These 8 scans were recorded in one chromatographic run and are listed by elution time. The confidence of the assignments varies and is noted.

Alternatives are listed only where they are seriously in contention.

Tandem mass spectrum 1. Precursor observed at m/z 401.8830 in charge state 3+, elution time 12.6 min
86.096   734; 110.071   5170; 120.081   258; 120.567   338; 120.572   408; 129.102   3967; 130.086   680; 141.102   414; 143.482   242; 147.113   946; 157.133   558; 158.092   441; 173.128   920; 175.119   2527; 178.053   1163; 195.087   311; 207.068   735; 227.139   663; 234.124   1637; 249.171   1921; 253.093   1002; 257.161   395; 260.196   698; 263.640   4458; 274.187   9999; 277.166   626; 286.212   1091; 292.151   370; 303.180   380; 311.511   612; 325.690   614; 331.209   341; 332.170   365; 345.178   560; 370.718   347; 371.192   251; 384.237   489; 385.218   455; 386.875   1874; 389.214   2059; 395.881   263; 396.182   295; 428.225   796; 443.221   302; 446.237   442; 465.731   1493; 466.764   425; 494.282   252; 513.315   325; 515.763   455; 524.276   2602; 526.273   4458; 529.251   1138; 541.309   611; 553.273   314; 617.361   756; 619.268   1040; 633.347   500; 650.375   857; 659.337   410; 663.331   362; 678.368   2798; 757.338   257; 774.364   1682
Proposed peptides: {"(cam)-VDRLHHDVR": 0.75, "anything else": 0.25}
Ion assignments:
86.10 immonium L/I
110.07 immonium H
129.10 a1
158.09 y1-NH3
175.12 y1
253.09 internal HD
257.16 y2-NH3
263.64 y4(2+)
274.19 y2
311.51 y7(3+)
332.17 y5(2+)
385.22 internal DRL
389.21 y3
395.88 precursor-H2O(3+)
428.23 b3
465.73 b7(2+)
466.76 y7(2+)
513.32 a4
515.76 y8-NH3(2+)
524.28 y8(2+)
526.27 y4
541.31 b4
650.38 a5
663.33 y5
678.37 b5

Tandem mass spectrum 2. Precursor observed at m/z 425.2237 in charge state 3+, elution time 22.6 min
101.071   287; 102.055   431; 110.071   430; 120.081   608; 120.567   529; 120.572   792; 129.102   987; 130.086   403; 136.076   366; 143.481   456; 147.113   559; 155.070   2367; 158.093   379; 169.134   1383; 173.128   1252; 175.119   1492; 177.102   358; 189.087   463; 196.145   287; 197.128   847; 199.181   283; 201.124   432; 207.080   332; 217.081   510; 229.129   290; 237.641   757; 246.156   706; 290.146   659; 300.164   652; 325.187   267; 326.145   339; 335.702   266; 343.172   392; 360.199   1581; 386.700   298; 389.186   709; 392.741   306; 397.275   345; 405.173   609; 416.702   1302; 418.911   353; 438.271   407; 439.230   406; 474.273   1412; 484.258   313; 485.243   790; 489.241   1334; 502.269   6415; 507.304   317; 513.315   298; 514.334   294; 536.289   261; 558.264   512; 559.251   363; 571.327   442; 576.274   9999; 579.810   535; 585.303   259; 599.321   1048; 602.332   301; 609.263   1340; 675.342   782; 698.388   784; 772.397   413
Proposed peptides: {"KT(fo)MIPVSENAR": 0.80, "(fo)-KTMIPVSENAR": 0.05, "anything else": 0.15}
The doubt is over which residue is modified.
Protein: Mitotic chromosome and X-chromosome-associated protein mix-1 (mix-1, Q09591)
Ion assignments (top candidate):
102.06 immonium E
120.57 b2-H2O(2+)
158.09 y1-NH3
169.13 internal PV-CO
175.12 y1
189.09 internal SE-CO
197.13 internal PV
217.08 internal SE
229.13 y2-NH3
246.16 y2
300.16 b5(2+)
343.17 y3-NH3
360.20 y3
386.70 y7(2+)
389.19 b3
474.27 a4
484.26 b4-H2O
485.24 b4-NH3
489.24 y4
502.27 b4
558.26 y5-H2O
559.25 y5-NH3
571.33 a5
576.27 y5
599.32 b5
675.34 y6
698.39 b6
772.40 y7

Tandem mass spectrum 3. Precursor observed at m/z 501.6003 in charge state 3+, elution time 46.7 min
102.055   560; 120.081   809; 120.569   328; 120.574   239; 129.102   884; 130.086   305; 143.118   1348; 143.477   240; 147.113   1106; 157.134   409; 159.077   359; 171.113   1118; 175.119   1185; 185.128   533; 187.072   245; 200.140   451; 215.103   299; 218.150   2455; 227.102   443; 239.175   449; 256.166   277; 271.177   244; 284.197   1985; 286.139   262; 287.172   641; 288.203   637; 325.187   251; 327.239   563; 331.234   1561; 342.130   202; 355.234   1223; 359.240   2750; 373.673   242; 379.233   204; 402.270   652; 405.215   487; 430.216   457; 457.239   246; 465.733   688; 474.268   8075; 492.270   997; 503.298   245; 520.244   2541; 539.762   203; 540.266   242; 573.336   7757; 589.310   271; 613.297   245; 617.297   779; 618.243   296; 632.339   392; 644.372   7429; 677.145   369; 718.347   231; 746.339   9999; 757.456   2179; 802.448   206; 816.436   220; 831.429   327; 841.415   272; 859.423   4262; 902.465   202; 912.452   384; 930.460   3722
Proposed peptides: {"KLM(diox)DPELAVDALR": 0.85, "anything else": 0.15}
Error: -1.3 ppm | Intensity explained: 80% | Protein: Condensin complex subunit 1 (dpy-28, Q9U2M1)
Ion assignments:
102.06 immonium E
143.12 internal AV-CO
157.13 internal LA-CO
159.08 internal DA-CO
171.11 internal AV
175.12 y1
185.13 internal LA
187.07 internal DA
215.10 internal VD
227.10 internal PE
271.18 y2-NH3
284.20 internal LAV
286.14 internal AVD
287.17 y5(2+)
288.20 y2
342.13 internal DPE
359.24 y3
373.67 b6(2+)
379.23 y7(2+)
405.22 b3
430.22 b7(2+)
457.24 y4-NH3
465.73 b8(2+)
474.27 y4
520.24 b4
573.34 y5
617.30 b5
644.37 y6
718.35 a6
746.34 b6
757.46 y7
831.43 a7
841.42 b7-H2O
859.42 b7
902.47 a8
912.45 b8-H2O
930.46 b8

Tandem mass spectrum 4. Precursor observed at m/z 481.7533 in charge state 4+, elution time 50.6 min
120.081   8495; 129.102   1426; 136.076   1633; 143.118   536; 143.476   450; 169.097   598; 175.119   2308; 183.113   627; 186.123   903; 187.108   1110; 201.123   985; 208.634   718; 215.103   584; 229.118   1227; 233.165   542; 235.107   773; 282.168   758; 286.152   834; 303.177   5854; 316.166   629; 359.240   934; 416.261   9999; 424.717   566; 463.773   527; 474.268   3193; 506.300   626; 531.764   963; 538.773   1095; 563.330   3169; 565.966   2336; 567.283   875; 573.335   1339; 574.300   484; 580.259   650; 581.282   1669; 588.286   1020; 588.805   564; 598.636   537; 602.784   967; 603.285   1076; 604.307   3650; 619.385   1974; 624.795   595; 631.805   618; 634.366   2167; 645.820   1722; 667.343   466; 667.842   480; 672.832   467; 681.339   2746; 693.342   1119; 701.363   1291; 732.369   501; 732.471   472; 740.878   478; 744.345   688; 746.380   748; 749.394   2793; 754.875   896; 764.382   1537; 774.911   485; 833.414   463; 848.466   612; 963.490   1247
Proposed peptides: {"IDFK(cam)ANSKDVDAFLQR": 0.65, "anything else": 0.35}
Ion assignments:
120.08 immonium F
175.12 y1
187.11 internal DV-CO
201.12 a2
208.63 y3(2+)
215.10 internal DV
229.12 b2
282.17 y4(2+)
286.15 y2-NH3
303.18 y2
416.26 y3
538.77 b9(2+)
563.33 y4
565.97 y14(3+)
604.31 y15(3+)
634.37 y5
645.82 b11(2+)
681.34 b12(2+)
732.37 y6-NH3
746.38 b6
749.39 y6
754.88 b13(2+)
774.91 y13(2+)
833.41 b7
848.47 y7
963.49 y8

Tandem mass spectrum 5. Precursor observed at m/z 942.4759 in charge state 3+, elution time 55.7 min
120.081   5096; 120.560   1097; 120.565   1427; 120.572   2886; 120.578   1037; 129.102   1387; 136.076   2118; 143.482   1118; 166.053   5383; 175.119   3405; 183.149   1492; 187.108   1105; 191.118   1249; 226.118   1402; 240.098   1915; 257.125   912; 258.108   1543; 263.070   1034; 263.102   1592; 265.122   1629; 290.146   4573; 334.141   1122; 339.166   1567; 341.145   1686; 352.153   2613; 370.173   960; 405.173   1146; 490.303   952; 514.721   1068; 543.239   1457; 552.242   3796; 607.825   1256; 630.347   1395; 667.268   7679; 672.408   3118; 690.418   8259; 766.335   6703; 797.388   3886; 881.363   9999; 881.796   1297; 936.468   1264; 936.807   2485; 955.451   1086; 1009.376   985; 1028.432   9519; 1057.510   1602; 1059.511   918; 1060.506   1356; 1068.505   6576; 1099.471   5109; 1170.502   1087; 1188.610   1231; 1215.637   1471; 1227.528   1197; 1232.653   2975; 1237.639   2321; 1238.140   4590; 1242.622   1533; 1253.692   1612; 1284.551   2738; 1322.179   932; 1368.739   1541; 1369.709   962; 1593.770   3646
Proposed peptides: {"KTIFTVPQDTTPGATSNDLHHLVSVM(ox)": 0.60, "anything else": 0.40}
Ion assignments:
120.08 immonium F
166.05 y1
226.12 internal PGA
265.12 y2
334.14 y3-H2O
341.15 internal PQD
352.15 y3
490.30 b4
543.24 internal PQDTT
607.83 b11-H2O(2+)
672.41 b6-H2O
690.42 b6
797.39 y15(2+)
936.47 precursor-H2O(3+)
936.81 precursor-NH3(3+)
1068.51 y20(2+)
1232.65 b11
1237.64 b23(2+)
1238.14 b23(2+) M+1
1322.18 b25-NH3(2+)
1369.71 b13-NH3
1593.77 y15

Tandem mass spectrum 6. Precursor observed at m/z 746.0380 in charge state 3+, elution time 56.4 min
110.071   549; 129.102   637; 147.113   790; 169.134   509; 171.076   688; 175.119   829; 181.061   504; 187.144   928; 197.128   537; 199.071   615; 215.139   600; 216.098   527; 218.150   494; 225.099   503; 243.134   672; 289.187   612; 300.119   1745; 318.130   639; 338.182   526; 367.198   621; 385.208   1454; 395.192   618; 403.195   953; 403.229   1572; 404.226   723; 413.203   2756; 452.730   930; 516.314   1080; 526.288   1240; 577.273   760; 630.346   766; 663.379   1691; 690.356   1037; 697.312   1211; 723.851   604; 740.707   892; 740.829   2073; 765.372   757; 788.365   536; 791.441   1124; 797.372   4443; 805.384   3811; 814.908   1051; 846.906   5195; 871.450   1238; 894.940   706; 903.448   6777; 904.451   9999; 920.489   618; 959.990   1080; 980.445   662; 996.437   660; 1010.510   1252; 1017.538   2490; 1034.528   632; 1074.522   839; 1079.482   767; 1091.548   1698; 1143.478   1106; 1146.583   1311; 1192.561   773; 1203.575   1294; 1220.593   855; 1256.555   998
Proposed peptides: {"ESTILVLSHLM(ox)SNDM(diox)IQTR": 0.85, "anything else": 0.15}
Error: +2.1 ppm | Intensity explained: 49% | Protein: Condensin complex subunit 1 (dpy-28, Q9U2M1)
Ion assignments:
110.07 immonium H
175.12 y1
187.14 internal TI-CO
197.13 internal TI-H2O
199.07 b2-H2O
215.14 internal TI
225.10 internal SH
300.12 b3-H2O
318.13 b3
338.18 internal LSH
404.23 y3
413.20 b4-H2O
526.29 b5-H2O
697.31 y11(2+)
740.83 y12(2+)
765.37 y13-CH4SO(2+)
788.37 y13-H2O(2+)
797.37 y13(2+)
814.91 y14-CH4SO(2+)
846.91 y14(2+)
871.45 y15-CH4SO(2+)
894.94 y15-NH3(2+)
903.45 y15(2+)
959.99 y16(2+)
996.44 y8
1010.51 y17(2+)
1079.48 y9-CH4SO
1143.48 y9
1192.56 y10-CH4SO
1256.56 y10

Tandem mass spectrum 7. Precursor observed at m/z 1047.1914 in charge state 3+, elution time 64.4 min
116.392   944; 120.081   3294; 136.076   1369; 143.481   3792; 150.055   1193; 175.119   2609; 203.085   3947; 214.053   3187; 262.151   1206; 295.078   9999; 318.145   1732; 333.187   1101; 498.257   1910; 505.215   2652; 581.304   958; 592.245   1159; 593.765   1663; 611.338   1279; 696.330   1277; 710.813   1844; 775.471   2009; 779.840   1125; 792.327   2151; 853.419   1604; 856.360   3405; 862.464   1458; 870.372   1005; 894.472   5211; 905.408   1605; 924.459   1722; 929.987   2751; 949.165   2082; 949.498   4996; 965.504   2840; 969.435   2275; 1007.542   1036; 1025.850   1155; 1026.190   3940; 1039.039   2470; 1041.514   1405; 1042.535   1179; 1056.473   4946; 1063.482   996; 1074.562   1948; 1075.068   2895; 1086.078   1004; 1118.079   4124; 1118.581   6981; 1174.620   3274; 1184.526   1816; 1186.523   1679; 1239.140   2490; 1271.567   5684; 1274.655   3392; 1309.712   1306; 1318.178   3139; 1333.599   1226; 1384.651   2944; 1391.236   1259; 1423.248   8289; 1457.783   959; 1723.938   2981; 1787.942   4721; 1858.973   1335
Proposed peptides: {"MM(diox)PLSAEISAFAAPSFFSAM(ox)TKSSSILLR": 0.45, "M(diox)MPLSAEISAFAAPSFFSAM(ox)TKSSSILLR": 0.45}
The doubt is over which residue is modified.
Protein: Condensin complex subunit 1 (dpy-28, Q9U2M1)
Ion assignments (top candidate):
120.08 immonium F
175.12 y1
295.08 b2
498.26 internal PLSAE
505.22 b4
592.25 b5
611.34 internal PLSAEI
775.47 y7
792.33 b7
894.47 y16(2+)
905.41 b8
929.99 y17(2+)
949.17 y27(3+)
949.50 y27(3+) M+1
965.50 y18(2+)
1025.85 precursor-CH4SO(3+)
1026.19 precursor-CH4SO(3+) M+1
1039.04 y19(2+)
1041.51 precursor-NH3(3+)
1063.48 b10
1074.56 y20(2+)
1075.07 y20(2+) M+1
1086.08 y21-CH4SO(2+)
1118.08 y21(2+)
1118.58 y21(2+) M+1
1174.62 y22(2+)
1239.14 y23(2+)
1274.66 y24(2+)
1309.71 y12
1318.18 y25(2+)
1391.24 y27-CH4SO(2+)
1423.25 y27(2+)
1723.94 y16-CH4SO
1787.94 y16
1858.97 y17

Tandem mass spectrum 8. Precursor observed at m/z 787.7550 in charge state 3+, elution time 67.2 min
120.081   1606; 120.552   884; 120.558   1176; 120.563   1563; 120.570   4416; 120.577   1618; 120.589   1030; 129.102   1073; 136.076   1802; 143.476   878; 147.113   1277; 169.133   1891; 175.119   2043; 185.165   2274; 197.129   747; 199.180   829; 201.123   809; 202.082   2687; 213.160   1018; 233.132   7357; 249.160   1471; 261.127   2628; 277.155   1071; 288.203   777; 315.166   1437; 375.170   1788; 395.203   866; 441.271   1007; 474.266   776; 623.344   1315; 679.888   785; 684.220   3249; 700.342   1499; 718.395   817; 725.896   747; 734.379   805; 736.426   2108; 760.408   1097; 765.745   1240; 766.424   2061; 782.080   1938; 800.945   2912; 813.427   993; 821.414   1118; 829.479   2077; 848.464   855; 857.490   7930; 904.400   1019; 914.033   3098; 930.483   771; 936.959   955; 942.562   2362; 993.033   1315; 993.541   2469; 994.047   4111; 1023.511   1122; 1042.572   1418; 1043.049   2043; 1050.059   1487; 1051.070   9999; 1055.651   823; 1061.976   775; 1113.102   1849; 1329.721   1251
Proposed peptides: {"M(ox)INC(cam)LLELLELRVD(cam)TVAGTK": 0.35, "M(ox)INC(cam)LLELLE(cam)LRVDTVAGTK": 0.35, "anything else": 0.30}
The doubt is over which residue is modified.
Ion assignments (top candidate):
129.10 y1-H2O
147.11 y1
197.13 b2-CH4SO
201.12 internal TV
233.13 a2
261.13 b2
375.17 b3
623.34 y11(2+)
679.89 y12(2+)
736.43 y13(2+)
766.42 precursor-CH4SO(3+)
782.08 precursor-NH3(3+)
800.95 y14(2+)
857.49 y15(2+)
914.03 y16(2+)
994.05 y17(2+)
1051.07 y18(2+)

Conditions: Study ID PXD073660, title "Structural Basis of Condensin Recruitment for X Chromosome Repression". The sample material stems from Caenorhabditis elegans. Cleavage enzyme: trypsin. The instrument in this experiment was Orbitrap Ascend.